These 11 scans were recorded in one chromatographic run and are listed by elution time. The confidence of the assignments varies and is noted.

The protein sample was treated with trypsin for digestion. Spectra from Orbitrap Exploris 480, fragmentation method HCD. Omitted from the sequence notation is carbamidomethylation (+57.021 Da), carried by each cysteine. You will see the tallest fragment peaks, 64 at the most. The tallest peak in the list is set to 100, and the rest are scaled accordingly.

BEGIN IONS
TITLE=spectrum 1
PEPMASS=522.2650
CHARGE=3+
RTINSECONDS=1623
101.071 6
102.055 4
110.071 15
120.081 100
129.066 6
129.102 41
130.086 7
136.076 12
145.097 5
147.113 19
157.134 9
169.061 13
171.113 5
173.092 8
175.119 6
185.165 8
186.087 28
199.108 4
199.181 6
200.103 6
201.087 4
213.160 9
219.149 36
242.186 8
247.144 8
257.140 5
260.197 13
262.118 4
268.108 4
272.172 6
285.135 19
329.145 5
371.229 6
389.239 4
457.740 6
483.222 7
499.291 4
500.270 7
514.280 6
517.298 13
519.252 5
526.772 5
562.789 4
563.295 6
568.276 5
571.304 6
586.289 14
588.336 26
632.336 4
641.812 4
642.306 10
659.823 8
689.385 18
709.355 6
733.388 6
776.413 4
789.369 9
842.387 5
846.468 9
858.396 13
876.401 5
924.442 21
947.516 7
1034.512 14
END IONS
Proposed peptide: FVFHGGSGSTAQEIK
Confidence in the match: very strong
Bonds covered: 11 of 14
Peak labels: y1 (147.113) | y2 (260.197) | y3 (389.239) | y4 (517.298) | y5 (588.336) | y6 (689.385) | y7 (776.413) | y11 (1034.512) | y12++ (586.289) | y13++ (659.823) | y14++ (709.355) | b2 (247.144) | b8 (789.369) | b9 (876.401) | y1-H2O (129.102) | y1-NH3 (130.086) | y2-H2O (242.186) | y3-H2O (371.229) | y4-H2O (499.291) | y4-NH3 (500.270) | y5-NH3 (571.304) | b9-H2O (858.396) | a2 (219.149) | internal TA-CO (145.097) | internal TA (173.092) | internal AQ (200.103) | internal FH-CO (257.140) | internal FH (285.135) | internal AQE (329.145) | imm(Q) (101.071) | imm(E) (102.055) | imm(H) (110.071) | imm(F) (120.081)

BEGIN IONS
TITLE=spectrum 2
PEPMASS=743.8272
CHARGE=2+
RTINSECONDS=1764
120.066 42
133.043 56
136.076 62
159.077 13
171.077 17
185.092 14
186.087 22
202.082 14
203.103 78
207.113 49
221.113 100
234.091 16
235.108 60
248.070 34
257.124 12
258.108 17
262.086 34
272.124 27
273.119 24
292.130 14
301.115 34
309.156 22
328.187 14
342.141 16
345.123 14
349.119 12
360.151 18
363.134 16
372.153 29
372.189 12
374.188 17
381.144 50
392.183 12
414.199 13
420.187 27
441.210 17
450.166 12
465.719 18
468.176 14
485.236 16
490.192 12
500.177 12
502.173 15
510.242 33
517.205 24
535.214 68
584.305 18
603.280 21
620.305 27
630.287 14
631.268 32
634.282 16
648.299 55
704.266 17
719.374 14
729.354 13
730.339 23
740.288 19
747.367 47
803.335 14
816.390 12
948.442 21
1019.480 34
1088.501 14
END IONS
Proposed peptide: YAGQDIVSNASCTT
Confidence in the match: very strong
Bonds covered: 11 of 13
Peak labels: y1 (120.066) | y2 (221.113) | y3 (381.144) | y4 (468.176) | y7 (740.288) | b2 (235.108) | b3 (292.130) | b4 (420.187) | b5 (535.214) | b6 (648.299) | b7 (747.367) | b9 (948.442) | b10 (1019.480) | y2-H2O (203.103) | y3-H2O (363.134) | y4-H2O (450.166) | b5-H2O (517.205) | b6-H2O (630.287) | b6-NH3 (631.268) | b7-H2O (729.354) | b7-NH3 (730.339) | b8-H2O (816.390) | b11-H2O (1088.501) | a2 (207.113) | a6 (620.305) | a7 (719.374) | internal AS (159.077) | internal GQ (186.087) | internal SN (202.082) | internal CT-CO (234.091) | internal SC (248.070) | internal AGQ (257.124) | internal CT (262.086) | internal SNA (273.119) | internal GQD (301.115) | internal DIV (328.187) | internal SCT (349.119) | internal SNAS (360.151) | internal AGQD (372.153) | internal VSNA (372.189) | internal GQDI (414.199) | imm(C(cam)) (133.043) | imm(Y) (136.076)

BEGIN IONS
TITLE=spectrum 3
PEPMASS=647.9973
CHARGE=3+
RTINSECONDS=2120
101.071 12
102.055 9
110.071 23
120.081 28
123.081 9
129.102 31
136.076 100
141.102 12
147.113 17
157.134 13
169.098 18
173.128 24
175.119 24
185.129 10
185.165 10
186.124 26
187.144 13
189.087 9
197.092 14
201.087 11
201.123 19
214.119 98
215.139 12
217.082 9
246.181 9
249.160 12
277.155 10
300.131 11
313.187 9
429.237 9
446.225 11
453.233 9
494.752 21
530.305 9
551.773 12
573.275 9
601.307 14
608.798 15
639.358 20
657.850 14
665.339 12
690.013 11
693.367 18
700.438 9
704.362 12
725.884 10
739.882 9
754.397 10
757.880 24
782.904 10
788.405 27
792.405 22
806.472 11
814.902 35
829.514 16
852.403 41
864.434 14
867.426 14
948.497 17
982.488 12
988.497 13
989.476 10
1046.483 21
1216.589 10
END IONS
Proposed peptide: VNVNGGAIAVGHPFGM[Oxidation]TGAR via the M+1 peak
Confidence in the match: very strong
Bonds covered: 9 of 19
Peak labels: y1 (175.119) | y8 (852.403) | y10 (1046.483) | y11++ (573.275) | y12 (1216.589) | y12++ (608.798) | y13++ (665.339) | y16++ (757.880) | y17++ (814.902) | y18++ (864.434) | b2 (214.119) | b3 (313.187) | y8-CH4SO (788.405) | y10-CH4SO (982.488) | y16-CH4SO++ (725.884) | y17-CH4SO++ (782.904) | b2-NH3 (197.092) | a2 (186.124) | internal NGGA (300.131) | imm(H) (110.071) | imm(F) (120.081)

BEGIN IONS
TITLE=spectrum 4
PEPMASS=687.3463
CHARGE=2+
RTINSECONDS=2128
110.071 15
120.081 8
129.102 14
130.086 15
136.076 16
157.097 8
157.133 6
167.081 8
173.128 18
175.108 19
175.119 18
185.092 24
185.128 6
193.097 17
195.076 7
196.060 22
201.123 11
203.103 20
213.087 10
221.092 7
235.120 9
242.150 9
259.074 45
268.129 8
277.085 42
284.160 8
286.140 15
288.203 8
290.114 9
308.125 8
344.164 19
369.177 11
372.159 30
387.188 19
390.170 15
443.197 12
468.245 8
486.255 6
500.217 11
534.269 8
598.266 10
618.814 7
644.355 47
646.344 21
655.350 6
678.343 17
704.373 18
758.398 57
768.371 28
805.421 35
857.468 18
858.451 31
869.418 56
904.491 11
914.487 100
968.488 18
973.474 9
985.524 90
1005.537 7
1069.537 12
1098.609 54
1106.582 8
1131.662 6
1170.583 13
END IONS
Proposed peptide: TTTTVTGIEM[Oxidation]FR via the M+1 peak
Confidence in the match: very strong
Bonds covered: 7 of 11
Peak labels: y1 (175.119) | y4 (598.266) | y6 (768.371) | y7 (869.418) | y8 (968.488) | y9 (1069.537) | y10 (1170.583) | b2 (203.103) | y4-CH4SO (534.269) | y6-CH4SO (704.373) | y7-CH4SO (805.421) | y8-CH4SO (904.491) | y9-CH4SO (1005.537) | y10-CH4SO (1106.582) | b2-H2O (185.092) | b3-H2O (286.140) | b4-H2O (387.188) | b5-H2O (486.255) | a2 (175.108) | internal IEM[Oxidation]-H2O (372.159) | internal IEM[Oxidation] (390.170) | imm(F) (120.081)

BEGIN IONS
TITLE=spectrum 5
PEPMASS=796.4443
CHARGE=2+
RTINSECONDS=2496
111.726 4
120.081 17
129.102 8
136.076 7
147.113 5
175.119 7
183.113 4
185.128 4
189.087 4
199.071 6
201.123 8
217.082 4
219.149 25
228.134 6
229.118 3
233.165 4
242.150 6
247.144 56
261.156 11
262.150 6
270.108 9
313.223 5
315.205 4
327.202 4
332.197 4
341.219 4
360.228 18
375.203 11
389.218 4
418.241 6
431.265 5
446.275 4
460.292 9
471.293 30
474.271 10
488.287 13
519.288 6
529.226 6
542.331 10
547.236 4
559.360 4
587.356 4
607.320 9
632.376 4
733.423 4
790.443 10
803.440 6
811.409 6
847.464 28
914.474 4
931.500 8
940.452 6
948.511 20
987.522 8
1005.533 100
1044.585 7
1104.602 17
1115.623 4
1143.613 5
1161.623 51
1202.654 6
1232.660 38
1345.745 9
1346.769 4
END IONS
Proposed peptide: VFIAGVGTGGTLTGVSR
Confidence in the match: very strong
Bonds covered: 14 of 16
Peak labels: y1 (175.119) | y2 (262.150) | y4 (418.241) | y5 (519.288) | y6 (632.376) | y7 (733.423) | y8 (790.443) | y9 (847.464) | y10 (948.511) | y11 (1005.533) | y12 (1104.602) | y13 (1161.623) | y14 (1232.660) | y15 (1345.745) | b2 (247.144) | b3 (360.228) | b4 (431.265) | b5 (488.287) | b6 (587.356) | y11-H2O (987.522) | y13-H2O (1143.613) | a2 (219.149) | a5 (460.292) | a6 (559.360) | internal IA (185.128) | internal AGV (228.134) | internal IAG (242.150) | internal FIA (332.197) | internal IAGV (341.219) | internal FIAG (389.218) | imm(F) (120.081)

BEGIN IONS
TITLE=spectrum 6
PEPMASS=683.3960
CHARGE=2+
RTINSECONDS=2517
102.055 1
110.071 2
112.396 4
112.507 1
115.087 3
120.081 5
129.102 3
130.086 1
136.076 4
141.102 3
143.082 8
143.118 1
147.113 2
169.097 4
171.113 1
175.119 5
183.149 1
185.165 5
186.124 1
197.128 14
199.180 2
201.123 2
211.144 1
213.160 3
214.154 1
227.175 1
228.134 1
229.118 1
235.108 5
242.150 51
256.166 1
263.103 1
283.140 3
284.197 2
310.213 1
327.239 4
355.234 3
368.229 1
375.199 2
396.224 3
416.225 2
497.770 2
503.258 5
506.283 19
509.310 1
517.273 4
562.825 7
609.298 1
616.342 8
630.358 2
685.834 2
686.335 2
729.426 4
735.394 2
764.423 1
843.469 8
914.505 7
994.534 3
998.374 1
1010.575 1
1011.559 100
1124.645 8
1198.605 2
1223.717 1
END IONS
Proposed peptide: AAVLPANLIQAQ[Deamidated]R
Confidence in the match: strong
Bonds covered: 10 of 12
Peak labels: y1 (175.119) | y3 (375.199) | y4 (503.258) | y5 (616.342) | y6 (729.426) | y7 (843.469) | y8 (914.505) | y9 (1011.559) | y9++ (506.283) | y10 (1124.645) | y10++ (562.825) | y11 (1223.717) | b2 (143.082) | b3 (242.150) | b4 (355.234) | y9-NH3 (994.534) | y9-NH3++ (497.770) | a2 (115.087) | a3 (214.154) | a4 (327.239) | internal PA-CO (141.102) | internal AV-CO (143.118) | internal PA (169.097) | internal AV (171.113) | internal LP-CO (183.149) | internal VL-CO (185.165) | internal LI-CO (199.180) | internal LP (211.144) | internal VL (213.160) | internal LI (227.175) | internal NL (228.134) | internal PAN (283.140) | internal AVL (284.197) | internal VLP (310.213) | internal LPAN (396.224) | internal PANLI (509.310)

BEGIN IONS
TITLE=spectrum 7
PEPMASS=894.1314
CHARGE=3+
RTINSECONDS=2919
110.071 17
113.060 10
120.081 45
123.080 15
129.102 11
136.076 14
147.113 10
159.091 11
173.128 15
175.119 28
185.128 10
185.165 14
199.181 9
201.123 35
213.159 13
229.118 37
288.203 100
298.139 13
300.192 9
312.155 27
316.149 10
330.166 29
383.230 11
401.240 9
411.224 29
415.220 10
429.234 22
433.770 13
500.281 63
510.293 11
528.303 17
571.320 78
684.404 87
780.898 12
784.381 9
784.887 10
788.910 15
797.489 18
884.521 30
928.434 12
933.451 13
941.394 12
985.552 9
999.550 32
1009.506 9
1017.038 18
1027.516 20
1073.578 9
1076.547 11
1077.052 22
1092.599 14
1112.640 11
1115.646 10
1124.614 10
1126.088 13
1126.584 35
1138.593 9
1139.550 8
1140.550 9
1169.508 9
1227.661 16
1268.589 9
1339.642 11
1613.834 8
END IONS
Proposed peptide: LDTVVVSSQHASDIDLDSLLAPDIR via the M+1 peak
Confidence in the match: strong
Bonds covered: 16 of 24
Peak labels: y1 (175.119) | y2 (288.203) | y4 (500.281) | y5 (571.320) | y6 (684.404) | y7 (797.489) | y8 (884.521) | y9 (999.550) | y10 (1112.640) | y11 (1227.661) | y15 (1613.834) | y20++ (1076.547) | y21++ (1126.088) | b2 (229.118) | b3 (330.166) | b4 (429.234) | b5 (528.303) | b13 (1339.642) | b15++ (784.381) | b3-H2O (312.155) | b4-H2O (411.224) | b5-H2O (510.293) | a2 (201.123) | a4 (401.240) | internal LA (185.128) | internal DTV-H2O (298.139) | internal TVV (300.192) | internal DTV (316.149) | internal DTVV (415.220) | imm(H) (110.071) | b15++ iso1 (784.887) | y20++ iso1 (1077.052) | y21++ iso1 (1126.584)

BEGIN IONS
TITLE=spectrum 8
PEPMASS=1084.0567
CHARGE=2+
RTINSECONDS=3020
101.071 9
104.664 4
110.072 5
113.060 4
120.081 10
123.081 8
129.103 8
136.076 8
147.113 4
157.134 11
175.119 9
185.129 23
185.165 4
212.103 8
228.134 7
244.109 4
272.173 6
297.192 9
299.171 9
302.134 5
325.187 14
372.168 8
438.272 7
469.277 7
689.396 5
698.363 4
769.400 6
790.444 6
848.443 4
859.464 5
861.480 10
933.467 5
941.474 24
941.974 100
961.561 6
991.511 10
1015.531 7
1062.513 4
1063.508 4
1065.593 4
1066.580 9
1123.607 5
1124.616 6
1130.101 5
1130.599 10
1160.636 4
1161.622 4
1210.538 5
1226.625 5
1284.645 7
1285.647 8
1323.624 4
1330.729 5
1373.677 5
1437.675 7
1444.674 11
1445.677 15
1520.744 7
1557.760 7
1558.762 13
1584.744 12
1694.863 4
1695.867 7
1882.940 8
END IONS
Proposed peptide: GLGAVAIFNLM[Oxidation]EDAATAEISR via the M+2 peak
Confidence in the match: weak
Not ruled out: GLGAVAIFN[Deamidated]LM[Oxidation]EDAATAEISR via the M+1 peak, very weak
Either deamidation, or the instrument picked a heavier isotope.
Peak labels, assuming the first: y1 (175.119) | y9 (933.467) | y10 (1062.513) | b3 (228.134) | b4 (299.171) | b6 (469.277) | imm(F) (120.081) | y10 iso1 (1063.508)

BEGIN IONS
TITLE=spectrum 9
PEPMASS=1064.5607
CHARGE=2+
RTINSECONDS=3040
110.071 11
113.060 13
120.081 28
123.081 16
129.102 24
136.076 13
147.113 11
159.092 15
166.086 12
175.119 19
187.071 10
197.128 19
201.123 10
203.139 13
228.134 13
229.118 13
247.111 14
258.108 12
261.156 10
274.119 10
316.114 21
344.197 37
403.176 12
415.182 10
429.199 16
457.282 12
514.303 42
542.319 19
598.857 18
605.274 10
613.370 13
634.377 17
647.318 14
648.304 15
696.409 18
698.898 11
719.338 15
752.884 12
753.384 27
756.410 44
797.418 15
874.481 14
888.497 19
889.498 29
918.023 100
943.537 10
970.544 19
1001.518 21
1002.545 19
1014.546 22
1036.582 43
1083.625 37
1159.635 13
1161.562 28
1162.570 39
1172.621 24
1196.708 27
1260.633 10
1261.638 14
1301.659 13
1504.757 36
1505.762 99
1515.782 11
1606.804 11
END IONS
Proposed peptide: VM[Oxidation]QSGKPLLIIAEDVEGEAL
Confidence in the match: strong
Bonds covered: 9 of 19
Peak labels: y2 (203.139) | b2 (247.111) | b6 (647.318) | b9 (970.544) | b10 (1083.625) | b10++ (542.319) | b11 (1196.708) | b11++ (598.857) | b12++ (634.377) | b13++ (698.898) | b14++ (756.410)

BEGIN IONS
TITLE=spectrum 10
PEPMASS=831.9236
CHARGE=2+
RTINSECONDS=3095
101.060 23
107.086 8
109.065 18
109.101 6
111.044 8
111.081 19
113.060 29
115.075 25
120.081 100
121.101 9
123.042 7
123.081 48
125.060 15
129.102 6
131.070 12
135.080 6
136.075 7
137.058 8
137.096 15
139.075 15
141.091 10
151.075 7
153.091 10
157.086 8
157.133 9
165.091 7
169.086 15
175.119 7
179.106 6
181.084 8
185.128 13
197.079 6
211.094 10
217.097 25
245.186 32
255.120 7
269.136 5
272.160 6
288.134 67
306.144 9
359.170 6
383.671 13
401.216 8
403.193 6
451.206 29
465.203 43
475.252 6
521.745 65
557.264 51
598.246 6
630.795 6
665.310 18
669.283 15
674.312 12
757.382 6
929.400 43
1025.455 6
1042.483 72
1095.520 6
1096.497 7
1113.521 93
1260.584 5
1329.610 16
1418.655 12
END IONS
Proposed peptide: APDPSSNPYLAFSALL
Confidence in the match: strong
Bonds covered: 6 of 15
Peak labels: y2 (245.186) | b7 (669.283) | b9 (929.400) | b10 (1042.483) | b11 (1113.521) | b12 (1260.584) | b14 (1418.655) | b10-NH3 (1025.455) | b11-NH3 (1096.497) | b13-H2O (1329.610) | internal SAL (272.160) | internal AFS-H2O (288.134) | internal AFS (306.144) | internal PDPSSN (598.246) | imm(F) (120.081) | imm(Y) (136.075)

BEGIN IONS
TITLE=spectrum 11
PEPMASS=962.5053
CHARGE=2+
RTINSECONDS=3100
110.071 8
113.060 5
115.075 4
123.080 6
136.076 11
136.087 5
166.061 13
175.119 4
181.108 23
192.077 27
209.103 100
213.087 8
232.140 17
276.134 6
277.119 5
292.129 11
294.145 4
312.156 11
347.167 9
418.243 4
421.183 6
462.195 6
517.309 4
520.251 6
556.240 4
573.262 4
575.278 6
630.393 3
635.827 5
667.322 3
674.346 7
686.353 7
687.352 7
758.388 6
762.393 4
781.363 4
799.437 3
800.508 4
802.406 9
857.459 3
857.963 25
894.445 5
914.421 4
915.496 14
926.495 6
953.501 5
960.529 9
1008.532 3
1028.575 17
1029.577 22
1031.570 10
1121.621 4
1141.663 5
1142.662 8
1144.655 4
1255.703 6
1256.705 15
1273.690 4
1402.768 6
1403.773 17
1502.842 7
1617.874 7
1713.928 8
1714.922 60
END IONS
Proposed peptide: AHPDVFNILLQVLDDGR via the M+2 peak
Confidence in the match: strong
Bonds covered: 14 of 16
Peak labels: y1 (175.119) | y2 (232.140) | y3 (347.167) | y4 (462.195) | y5 (575.278) | y6 (674.346) | y7 (802.406) | y8 (915.496) | y9 (1028.575) | y10 (1141.663) | y11 (1255.703) | y12 (1402.768) | y15 (1713.928) | y15++ (857.459) | b2 (209.103) | b4 (421.183) | b5 (520.251) | b6 (667.322) | b7 (781.363) | b8 (894.445) | a2 (181.108) | internal PD (213.087) | internal PDV (312.156) | internal PDVFNI (686.353) | imm(H) (110.071) | internal PDVFNI iso1 (687.352) | y15++ iso1 (857.963) | y9 iso1 (1029.577) | y10 iso1 (1142.662) | y11 iso1 (1256.705) | y12 iso1 (1403.773) | y15 iso1 (1714.922)